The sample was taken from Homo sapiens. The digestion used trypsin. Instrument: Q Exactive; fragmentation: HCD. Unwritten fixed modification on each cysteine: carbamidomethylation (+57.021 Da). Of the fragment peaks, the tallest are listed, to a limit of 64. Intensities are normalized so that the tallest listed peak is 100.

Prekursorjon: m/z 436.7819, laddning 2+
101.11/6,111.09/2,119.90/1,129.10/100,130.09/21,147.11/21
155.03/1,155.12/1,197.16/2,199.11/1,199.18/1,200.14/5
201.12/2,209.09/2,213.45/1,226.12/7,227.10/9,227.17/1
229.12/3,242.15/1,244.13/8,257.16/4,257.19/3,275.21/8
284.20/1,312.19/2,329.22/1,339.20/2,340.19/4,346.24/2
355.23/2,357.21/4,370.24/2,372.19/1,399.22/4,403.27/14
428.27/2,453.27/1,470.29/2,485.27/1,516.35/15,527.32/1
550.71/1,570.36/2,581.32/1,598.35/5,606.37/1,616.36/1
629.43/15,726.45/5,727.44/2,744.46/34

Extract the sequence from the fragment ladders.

Precursor: m/z 436.7819; charge: 2+; neutral mass: 871.549 Da.

Start at 19.018 (water plus a proton) and follow the y series from the C-terminus:
y1 147.11: +128.09 = K
y2 275.21: +128.10 = K
y3 346.24: +71.03 = A
y4 403.27: +57.03 = G
y5 516.35: +113.08 = L/I
y6 629.43: +113.08 = L/I
y7 744.46: +115.03 = D
Subtracting the last y ion from MH+: 128.10 = K

b ions, from the N-terminus, starting at a proton (1.007):
b2 244.13: +243.12 = a gap consistent with D + K, or R + S
b3 357.21: +113.08 = L/I
b4 470.29: +113.08 = L/I
b5 527.32: +57.03 = G
b6 598.35: +71.03 = A
b7 726.45: +128.10 = K
From the end of the b ladder to the whole peptide (MH+, less water): 128.10 = K

KDILGAKK matches; calculated mass 871.549 Da. The ladders do not distinguish L from I.

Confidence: 99%
Ions assigned:
- 129.10: y1-H2O
- 744.46: y7
- 147.11: y1
- 130.09: y1-NH3
- 516.35: y5
- 629.43: y6
- 403.27: y4
- 227.10: b2-NH3
- 275.21: y2
- 244.13: b2
- 226.12: b2-H2O
- 101.11: a1
- 598.35: b6
- 200.14: int. AK
- 726.45: b7
- 357.21: b3
- 399.22: int. DILG
- 257.16: int. GAK
- 340.19: b3-NH3
- 257.19: y2-H2O
- 229.12: int. DI
- 727.44: y7-NH3
- 346.24: y3
- 428.27: precursor-NH3^2+
- 339.20: b3-H2O
- 201.12: int. DI-CO
- 470.29: b4
- 370.24: int. LGAK
- 355.23: int. ILGA
- 570.36: a6
- 581.32: b6-NH3
- 199.18: int. IL-CO
- 329.22: a3
- 227.17: int. IL
- 284.20: int. ILG
- 527.32: b5
- 453.27: b4-NH3
- 242.15: int. LGA